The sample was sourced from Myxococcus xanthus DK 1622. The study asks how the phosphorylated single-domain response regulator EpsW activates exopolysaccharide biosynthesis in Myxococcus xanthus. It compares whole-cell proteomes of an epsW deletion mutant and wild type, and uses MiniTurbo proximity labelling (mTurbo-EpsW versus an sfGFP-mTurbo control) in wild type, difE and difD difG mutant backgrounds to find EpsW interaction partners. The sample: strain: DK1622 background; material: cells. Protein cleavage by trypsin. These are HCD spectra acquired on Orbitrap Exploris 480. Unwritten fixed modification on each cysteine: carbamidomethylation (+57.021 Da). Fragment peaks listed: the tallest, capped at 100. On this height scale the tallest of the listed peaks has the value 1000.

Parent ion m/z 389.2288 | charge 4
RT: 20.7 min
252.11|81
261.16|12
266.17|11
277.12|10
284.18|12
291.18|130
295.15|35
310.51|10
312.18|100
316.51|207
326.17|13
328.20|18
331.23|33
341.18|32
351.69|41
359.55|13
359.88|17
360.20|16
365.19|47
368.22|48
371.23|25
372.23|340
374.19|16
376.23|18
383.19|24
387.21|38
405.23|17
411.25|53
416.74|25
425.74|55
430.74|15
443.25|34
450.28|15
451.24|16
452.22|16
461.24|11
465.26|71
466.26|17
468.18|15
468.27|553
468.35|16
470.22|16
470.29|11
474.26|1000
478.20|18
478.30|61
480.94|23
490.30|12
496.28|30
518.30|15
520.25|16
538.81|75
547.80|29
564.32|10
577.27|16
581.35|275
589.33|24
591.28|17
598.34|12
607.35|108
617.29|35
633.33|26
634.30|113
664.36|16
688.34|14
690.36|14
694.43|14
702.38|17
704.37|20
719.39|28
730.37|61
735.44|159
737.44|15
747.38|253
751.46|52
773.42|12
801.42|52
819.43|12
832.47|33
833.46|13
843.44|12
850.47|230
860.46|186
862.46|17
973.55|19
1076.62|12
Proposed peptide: IINHPEVGILGVHR, probability 99%
Modifications: none
Theoretical neutral mass: 1552.8838 Da
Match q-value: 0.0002
From protein: Dihydrolipoamide acetyltransferase component of pyruvate dehydrogenase complex (MXAN_4217, Q1D4N1)
Protein positions: 347-360
Protein's organism: Myxococcus xanthus
Precursor neutral mass: 1552.886 Da
Order not fixed by the main ion series: H13-R14
Fragment ions: 284.18 is y8^3, 291.18 is y5^2, 295.15 is y2-NH3, 312.18 is y2, 326.17 is int. PEV, 359.55 is y10^3, 359.88 is y10^3 M+1, 365.19 is int. INH, 376.23 is y7^2, 383.19 is int. PEVG, 405.23 is y11^3, 411.25 is y3, 430.74 is b8^2, 443.25 is y12^3, 451.24 is y4-NH3, 468.27 is y4, 478.20 is int. NHPE, 480.94 is y13^3, 490.30 is y9^2, 496.28 is int. PEVGI, 538.81 is y10^2, 564.32 is y5-NH3, 581.35 is y5, 598.34 is y11-H2O^2, 607.35 is y11^2, 664.36 is y12^2, 694.43 is y6, 704.37 is b6, 751.46 is y7, 832.47 is a8, 843.44 is b8-NH3, 860.46 is b8, 973.55 is b9, 1076.62 is y10